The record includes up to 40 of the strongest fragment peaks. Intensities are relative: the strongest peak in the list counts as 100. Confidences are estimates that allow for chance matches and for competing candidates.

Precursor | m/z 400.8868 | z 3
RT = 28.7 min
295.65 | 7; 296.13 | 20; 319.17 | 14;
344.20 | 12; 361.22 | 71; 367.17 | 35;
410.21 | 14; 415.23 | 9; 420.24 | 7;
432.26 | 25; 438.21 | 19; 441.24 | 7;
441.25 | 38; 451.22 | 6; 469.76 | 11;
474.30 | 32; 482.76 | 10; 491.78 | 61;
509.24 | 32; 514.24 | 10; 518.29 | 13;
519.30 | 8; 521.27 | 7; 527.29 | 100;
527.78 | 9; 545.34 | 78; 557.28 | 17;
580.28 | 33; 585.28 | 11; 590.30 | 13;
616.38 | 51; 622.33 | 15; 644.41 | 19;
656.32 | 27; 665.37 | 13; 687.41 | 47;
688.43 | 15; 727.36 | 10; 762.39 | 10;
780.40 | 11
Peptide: FATH(+57.02)AAALSVR [90%]
Modified residues: carbamidomethylation on H4
Molecular formula: C53H85N17O15
Theoretical neutral mass: 1199.6411 Da
Intensity explained: 68%
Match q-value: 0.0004
Source protein: Splicing factor, proline- and glutamine-rich (SFPQ, P23246)
Position in protein: 366-376
Observed mass: 1199.639 Da
What each peak is: 344.20 is y3-17, 361.22 is y3, 367.17 is int. ATH(+57.02), 438.21 is int. ATH(+57.02)A, 441.25 is y8^2+, 474.30 is y4, 482.76 is y9-18^2+, 491.78 is y9^2+, 514.24 is b4, 518.29 is y10-18^2+, 527.29 is y10^2+, 545.34 is y5, 557.28 is a5, 585.28 is b5, 616.38 is y6, 656.32 is b6, 687.41 is y7, 727.36 is b7

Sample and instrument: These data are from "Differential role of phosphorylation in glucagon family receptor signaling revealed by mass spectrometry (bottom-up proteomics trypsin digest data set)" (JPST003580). The sample analysed here came from Homo sapiens. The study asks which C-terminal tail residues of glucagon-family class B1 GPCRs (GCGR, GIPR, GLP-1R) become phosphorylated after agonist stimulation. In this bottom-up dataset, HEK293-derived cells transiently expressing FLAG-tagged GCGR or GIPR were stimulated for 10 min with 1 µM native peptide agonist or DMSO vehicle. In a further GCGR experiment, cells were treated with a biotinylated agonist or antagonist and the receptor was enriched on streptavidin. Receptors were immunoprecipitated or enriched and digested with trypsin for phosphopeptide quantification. Experimental condition: strain: FreeStyle 293-F; material: cells; treatment: biotinylated GCGR agonist; dose: 1 µM; time: 10 min. Digestion of the proteins employed trypsin.